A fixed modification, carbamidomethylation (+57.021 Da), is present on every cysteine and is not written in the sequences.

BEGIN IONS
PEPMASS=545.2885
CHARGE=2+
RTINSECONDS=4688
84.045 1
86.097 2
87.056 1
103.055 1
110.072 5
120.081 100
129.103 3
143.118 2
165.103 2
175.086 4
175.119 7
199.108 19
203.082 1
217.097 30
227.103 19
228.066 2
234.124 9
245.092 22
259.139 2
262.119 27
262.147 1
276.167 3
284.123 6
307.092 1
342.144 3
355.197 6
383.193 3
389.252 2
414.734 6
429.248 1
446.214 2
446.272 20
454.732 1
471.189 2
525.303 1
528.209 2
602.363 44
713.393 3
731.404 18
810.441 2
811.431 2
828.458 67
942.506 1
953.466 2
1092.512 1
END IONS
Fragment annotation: {"175.119": "y1 +R", "276.167": "y2 +T", "389.252": "y3 +L", "446.272": "y4 +G", "602.363": "y6 +GV", "731.404": "y7 +E", "828.458": "y8 +P", "414.734": "y8^2+", "942.506": "y9 +N", "262.119": "b2 +FN", "259.139": "y2-17", "429.248": "y4-17", "713.393": "y7-18", "810.441": "y8-18", "811.431": "y8-17", "245.092": "b2-17", "342.144": "b3-17", "471.189": "b4-17", "528.209": "b5-17", "234.124": "a2", "199.108": "internal PE-28", "227.103": "internal PE", "284.123": "internal PEG", "383.193": "internal PEGV", "84.045": "immonium E-18", "86.097": "immonium L/I", "87.056": "immonium N", "120.081": "immonium F"}
Best match: FNPEGVGLTR - near certain
Formula: C48H76N14O15; Calculated mass: 1088.5615 Da; Precursor mass error: +0.9 ppm; Backbone bonds with an ion: 8 of 9; Source protein: Uncharacterized protein (LtaPh_3662100, A0A640KXH3); Order not fixed by the main ion series: G5-V6

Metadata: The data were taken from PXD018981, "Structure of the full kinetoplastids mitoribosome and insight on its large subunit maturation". Species in the dataset: Leishmania tarentolae and Trypanosoma cruzi cruzi. The protease used was trypsin. These spectra were measured on Q Exactive.